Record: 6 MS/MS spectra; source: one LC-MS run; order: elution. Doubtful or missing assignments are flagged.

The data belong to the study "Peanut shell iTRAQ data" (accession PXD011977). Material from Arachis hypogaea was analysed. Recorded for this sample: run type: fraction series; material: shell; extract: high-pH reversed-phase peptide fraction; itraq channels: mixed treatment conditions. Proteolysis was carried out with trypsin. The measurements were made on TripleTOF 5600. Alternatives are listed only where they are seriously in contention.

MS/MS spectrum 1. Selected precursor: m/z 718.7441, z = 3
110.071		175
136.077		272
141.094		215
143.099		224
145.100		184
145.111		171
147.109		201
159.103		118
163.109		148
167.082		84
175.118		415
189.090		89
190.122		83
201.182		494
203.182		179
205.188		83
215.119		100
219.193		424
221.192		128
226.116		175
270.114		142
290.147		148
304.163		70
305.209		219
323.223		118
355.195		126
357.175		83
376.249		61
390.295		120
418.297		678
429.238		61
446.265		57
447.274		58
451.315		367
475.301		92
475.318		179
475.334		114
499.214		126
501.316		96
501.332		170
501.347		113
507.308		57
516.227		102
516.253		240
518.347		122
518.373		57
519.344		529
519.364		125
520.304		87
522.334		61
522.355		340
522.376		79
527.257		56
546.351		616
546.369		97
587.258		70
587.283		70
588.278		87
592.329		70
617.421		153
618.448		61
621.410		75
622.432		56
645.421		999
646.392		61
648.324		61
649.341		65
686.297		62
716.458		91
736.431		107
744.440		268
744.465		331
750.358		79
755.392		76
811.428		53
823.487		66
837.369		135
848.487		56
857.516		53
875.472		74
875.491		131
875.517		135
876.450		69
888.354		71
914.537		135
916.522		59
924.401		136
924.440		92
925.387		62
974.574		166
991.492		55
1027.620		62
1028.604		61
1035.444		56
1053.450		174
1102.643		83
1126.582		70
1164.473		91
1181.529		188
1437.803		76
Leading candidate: (+304.21)-IGAVPN(+0.98)GLSTDSDVAK(+304.21) via the M+1 peak - very likely, 85% / something unlisted - long shot, 15%
PTMs: an iTRAQ 8-plex tag on the N-terminus, deamidation on N6 and an iTRAQ 8-plex tag on K16
Monoisotopic mass: 2152.1837 Da
Backbone bonds with an ion: 10 of 15
Neutral mass: 2153.210 Da (M+1 peak)
Interpreted peaks:
- a1, 390.295
- b1, 418.297
- y1, 451.315
- b2, 475.318
- y2, 522.355
- b3, 546.351
- b4, 645.421
- y5, 823.487
- b6, 857.516
- b7, 914.537
- b8, 1027.620
- y8, 1126.582

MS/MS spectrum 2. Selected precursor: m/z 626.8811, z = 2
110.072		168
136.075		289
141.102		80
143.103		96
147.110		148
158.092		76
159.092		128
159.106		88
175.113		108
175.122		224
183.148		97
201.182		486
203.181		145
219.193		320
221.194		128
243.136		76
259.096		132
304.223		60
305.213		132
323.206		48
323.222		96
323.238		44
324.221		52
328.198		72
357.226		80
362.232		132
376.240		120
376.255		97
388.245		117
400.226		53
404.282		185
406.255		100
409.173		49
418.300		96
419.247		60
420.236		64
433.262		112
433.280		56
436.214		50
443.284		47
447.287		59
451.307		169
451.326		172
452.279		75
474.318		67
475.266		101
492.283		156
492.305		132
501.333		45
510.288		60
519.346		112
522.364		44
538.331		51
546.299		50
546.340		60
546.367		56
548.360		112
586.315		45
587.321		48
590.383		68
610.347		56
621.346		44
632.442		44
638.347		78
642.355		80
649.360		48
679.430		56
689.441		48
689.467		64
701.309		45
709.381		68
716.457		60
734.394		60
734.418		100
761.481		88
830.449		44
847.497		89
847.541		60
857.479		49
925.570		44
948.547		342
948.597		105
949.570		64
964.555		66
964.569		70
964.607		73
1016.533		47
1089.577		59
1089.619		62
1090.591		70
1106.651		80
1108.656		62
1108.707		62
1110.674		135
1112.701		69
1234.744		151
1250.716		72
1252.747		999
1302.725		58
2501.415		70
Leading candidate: (+304.21)-ITLEFGLR - toss-up, 60% / (+304.21)-TLLEFGLR - long shot, 10% / something unlisted - long shot, 30%
Neutral mass: 1251.748 Da
Interpreted peaks for the leading candidate:
- y1-NH3, 158.092
- y1, 175.122
- intact tag, 305.213
- y3-NH3, 328.198
- b1, 418.300
- y4-NH3, 475.266
- y4, 492.283
- b2-H2O, 501.333
- b2, 519.346
- y5, 621.346
- b3, 632.442
- y6, 734.418
- b4, 761.481

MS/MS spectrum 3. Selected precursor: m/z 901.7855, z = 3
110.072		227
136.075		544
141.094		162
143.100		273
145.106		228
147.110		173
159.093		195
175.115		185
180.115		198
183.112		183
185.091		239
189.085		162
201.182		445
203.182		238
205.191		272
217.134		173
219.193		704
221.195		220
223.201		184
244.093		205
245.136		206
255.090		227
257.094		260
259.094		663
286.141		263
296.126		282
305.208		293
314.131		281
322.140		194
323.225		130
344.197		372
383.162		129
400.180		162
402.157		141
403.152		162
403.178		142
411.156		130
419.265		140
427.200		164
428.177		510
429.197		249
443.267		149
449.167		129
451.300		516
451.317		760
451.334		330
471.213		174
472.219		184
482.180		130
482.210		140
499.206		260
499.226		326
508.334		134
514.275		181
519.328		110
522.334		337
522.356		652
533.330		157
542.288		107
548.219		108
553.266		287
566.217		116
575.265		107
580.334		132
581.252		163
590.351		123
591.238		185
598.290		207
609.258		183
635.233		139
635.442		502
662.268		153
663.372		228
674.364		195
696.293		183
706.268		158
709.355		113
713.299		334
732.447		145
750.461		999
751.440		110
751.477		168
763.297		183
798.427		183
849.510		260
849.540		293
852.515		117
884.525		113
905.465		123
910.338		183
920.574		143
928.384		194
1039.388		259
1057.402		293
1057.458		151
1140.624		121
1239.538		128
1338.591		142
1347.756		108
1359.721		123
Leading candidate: TGYTGEDGFEISVPSENAVDLAK(+304.21) - near certain, 99%
PTMs: an iTRAQ 8-plex tag on K23
Monoisotopic mass: 2702.3230 Da
Backbone bonds with an ion: 11 of 22
Neutral mass: 2702.335 Da
Interpreted peaks:
- Y immonium, 136.075
- internal AVD, 286.141
- b3, 322.140
- internal NAVD, 400.180
- internal PSEN, 428.177
- internal EDGF, 449.167
- y1, 451.317
- y2, 522.356
- b6-H2O, 591.238
- b6, 609.258
- y3, 635.442
- y10^2, 674.364
- b7-H2O, 706.268
- y4-H2O, 732.447
- y4, 750.461
- b8-H2O, 763.297
- y5, 849.540
- y6, 920.574
- b9, 928.384
- b10-H2O, 1039.388
- b10, 1057.402
- b12-H2O, 1239.538
- b13-H2O, 1338.591
- y10, 1347.756

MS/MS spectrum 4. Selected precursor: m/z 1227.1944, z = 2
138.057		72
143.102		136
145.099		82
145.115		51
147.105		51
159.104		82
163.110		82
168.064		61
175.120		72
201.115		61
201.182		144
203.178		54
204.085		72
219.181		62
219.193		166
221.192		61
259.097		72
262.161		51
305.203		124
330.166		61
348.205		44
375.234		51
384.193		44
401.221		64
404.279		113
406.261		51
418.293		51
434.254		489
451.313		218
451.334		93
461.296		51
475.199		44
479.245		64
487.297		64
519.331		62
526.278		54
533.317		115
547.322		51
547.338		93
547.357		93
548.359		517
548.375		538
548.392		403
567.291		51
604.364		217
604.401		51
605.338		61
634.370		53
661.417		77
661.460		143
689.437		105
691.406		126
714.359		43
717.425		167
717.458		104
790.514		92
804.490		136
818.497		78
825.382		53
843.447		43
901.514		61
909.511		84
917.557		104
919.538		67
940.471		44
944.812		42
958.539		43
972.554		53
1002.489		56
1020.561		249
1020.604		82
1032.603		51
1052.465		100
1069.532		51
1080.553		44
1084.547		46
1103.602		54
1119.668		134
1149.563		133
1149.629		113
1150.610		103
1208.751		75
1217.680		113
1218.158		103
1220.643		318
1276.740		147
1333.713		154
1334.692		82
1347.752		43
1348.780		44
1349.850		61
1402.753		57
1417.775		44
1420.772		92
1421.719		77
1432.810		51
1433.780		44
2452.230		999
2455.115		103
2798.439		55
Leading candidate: (+304.21)-ELGITSDEALSLEELPK(+304.21) via the M+1 peak - toss-up, 50% / (+304.21)-ELGITSDEALSLEEIPK(+304.21) via the M+1 peak - toss-up, 50%
Neutral mass: 2452.374 Da (M+1 peak)
Interpreted peaks for the leading candidate:
- internal SLE, 330.166
- a1, 406.261
- b1, 434.254
- y1, 451.313
- b2, 547.338
- y2, 548.375
- b3, 604.364
- y3, 661.460
- b4, 717.458
- y4, 790.514
- b5, 818.497
- y5-H2O, 901.514
- y5, 919.538
- b7, 1020.561
- y7, 1119.668
- precursor-H2O^2, 1217.680
- precursor-NH3^2, 1218.158
- b9, 1220.643
- b10, 1333.713
- b11-H2O, 1402.753
- b11, 1420.772
- y10, 1432.810

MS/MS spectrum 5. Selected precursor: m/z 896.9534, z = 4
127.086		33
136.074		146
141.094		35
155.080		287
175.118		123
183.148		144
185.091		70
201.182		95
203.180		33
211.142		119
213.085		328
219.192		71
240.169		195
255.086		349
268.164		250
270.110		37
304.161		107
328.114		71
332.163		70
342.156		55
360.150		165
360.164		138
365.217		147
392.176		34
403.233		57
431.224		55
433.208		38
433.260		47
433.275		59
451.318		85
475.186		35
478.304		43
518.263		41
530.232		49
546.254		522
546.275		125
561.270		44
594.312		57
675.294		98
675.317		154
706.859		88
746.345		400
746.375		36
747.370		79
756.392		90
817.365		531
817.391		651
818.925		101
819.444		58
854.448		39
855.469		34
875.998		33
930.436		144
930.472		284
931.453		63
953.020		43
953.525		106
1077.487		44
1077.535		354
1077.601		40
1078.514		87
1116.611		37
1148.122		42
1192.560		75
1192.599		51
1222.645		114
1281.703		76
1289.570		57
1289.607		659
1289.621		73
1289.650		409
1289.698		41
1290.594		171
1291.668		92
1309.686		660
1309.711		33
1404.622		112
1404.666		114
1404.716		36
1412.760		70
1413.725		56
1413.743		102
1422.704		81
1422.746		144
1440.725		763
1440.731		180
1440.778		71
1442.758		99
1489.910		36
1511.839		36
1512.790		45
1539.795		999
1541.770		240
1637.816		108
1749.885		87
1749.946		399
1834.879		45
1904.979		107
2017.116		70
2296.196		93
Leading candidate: (+304.21)-QLRPYMESMVPLPGIYDPDFIAANQEER via the M+1 peak - near certain, 99%
PTMs: an iTRAQ 8-plex tag on the N-terminus
Monoisotopic mass: 3582.7794 Da
Backbone bonds with an ion: 20 of 27
Neutral mass: 3583.784 Da (M+1 peak)
Interpreted peaks:
- internal PG-CO, 127.086
- Y immonium, 136.074
- internal PG, 155.080
- y1, 175.118
- internal DP-CO, 185.091
- internal DP, 213.085
- internal LPG, 268.164
- y2, 304.161
- internal DPD, 328.114
- internal PLPG, 365.217
- internal FIAA, 403.233
- y3, 433.208
- b1, 433.275
- internal DPDF, 475.186
- internal PLPGI, 478.304
- internal PGIYD, 546.254
- y4, 561.270
- y5, 675.294
- y6, 746.345
- y7, 817.391
- b11^2, 818.925
- y8, 930.472
- y9, 1077.535
- y10, 1192.560
- b7, 1222.645
- a8, 1281.703
- y11, 1289.607
- b8-H2O, 1291.668
- b8, 1309.686
- y12, 1404.622
- b9-H2O, 1422.704
- b9, 1440.731
- b10, 1539.795
- b12, 1749.946
- y16, 1834.879
- b15, 2017.116

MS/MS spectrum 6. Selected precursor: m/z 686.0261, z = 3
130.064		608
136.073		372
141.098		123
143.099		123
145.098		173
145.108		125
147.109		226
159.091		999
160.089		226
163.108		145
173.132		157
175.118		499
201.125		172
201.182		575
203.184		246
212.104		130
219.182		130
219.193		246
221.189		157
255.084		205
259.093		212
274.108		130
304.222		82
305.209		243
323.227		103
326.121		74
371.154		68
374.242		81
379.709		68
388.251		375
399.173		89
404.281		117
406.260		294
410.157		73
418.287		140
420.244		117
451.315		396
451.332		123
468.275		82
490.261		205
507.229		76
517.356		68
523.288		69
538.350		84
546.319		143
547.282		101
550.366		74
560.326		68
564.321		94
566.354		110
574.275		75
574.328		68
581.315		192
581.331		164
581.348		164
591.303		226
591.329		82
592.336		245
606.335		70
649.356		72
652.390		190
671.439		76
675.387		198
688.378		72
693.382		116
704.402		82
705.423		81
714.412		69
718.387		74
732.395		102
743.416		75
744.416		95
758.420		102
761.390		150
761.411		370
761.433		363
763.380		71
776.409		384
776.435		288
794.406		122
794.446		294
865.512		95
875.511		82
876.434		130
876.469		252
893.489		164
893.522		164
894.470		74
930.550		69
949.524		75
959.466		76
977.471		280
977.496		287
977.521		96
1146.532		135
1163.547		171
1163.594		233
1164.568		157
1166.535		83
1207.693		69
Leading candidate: (+304.21)-TWTTVWTDGLTSLDR - near certain, 99%
PTMs: an iTRAQ 8-plex tag on the N-terminus
Monoisotopic mass: 2055.0580 Da
Backbone bonds with an ion: 12 of 14
Neutral mass: 2055.056 Da
Termini: one end was not made by the enzyme
Interpreted peaks:
- W immonium, 159.091
- y1, 175.118
- intact tag, 305.209
- b1, 406.260
- y4, 490.261
- y5-NH3, 574.275
- b2-H2O, 574.328
- y5, 591.303
- b2, 592.336
- b3-H2O, 675.387
- b3, 693.382
- y6, 704.402
- y7-H2O, 743.416
- y7, 761.411
- b4-H2O, 776.435
- b4, 794.446
- y8, 876.434
- b5, 893.489
- y9-H2O, 959.466
- y9, 977.496
- y10-NH3, 1146.532
- y10, 1163.547